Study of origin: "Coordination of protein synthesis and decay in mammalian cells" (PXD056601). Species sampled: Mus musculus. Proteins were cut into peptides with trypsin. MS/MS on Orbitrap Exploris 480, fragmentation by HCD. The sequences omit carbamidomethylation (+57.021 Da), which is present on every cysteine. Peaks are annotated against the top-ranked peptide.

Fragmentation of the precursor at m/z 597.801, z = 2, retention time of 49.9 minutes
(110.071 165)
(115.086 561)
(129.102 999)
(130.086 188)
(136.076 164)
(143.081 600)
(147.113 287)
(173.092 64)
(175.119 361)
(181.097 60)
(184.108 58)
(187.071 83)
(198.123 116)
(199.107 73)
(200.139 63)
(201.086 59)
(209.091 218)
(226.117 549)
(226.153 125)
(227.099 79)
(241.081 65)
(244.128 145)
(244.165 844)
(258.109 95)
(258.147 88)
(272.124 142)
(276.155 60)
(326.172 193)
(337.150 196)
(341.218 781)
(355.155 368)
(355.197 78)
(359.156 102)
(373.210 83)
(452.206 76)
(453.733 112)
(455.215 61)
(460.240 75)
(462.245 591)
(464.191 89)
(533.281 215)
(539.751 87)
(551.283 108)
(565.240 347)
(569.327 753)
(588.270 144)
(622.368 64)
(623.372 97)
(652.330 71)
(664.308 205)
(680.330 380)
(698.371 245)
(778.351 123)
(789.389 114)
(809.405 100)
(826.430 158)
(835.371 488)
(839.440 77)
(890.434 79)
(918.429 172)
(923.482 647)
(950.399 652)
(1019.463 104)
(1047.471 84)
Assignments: 147.113 -> y1 +K; 244.165 -> y2 +P; 373.210 -> y3 +E; 569.327 -> y5 +PV; 698.371 -> y6 +E; 826.430 -> y7 +Q; 923.482 -> y8 +P; 462.245 -> y8^2; 143.081 -> b2 +AA; 272.124 -> b3 +E; 129.102 -> y1-H2O; 130.086 -> y1-NH3; 226.153 -> y2-H2O; 355.197 -> y3-H2O; 809.405 -> y7-NH3; 453.733 -> y8-NH3^2; 115.086 -> a2; 244.128 -> a3; 326.172 -> internal-EPV; 455.215 -> internal-EPVE; 551.283 -> internal-PQEPV
Best candidate: AAEPQEPVEPK
Probability correct: 0.99
Formula: C52H83N13O19
Calculated mass: 1193.5928 Da
Bonds covered: 8 of 10
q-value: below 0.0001
Protein match: G/T mismatch-specific thymine DNA glycosylase (Tdg, P56581)
Position in protein: 78-88
Species: Mus musculus
Observed mass: 1193.587 Da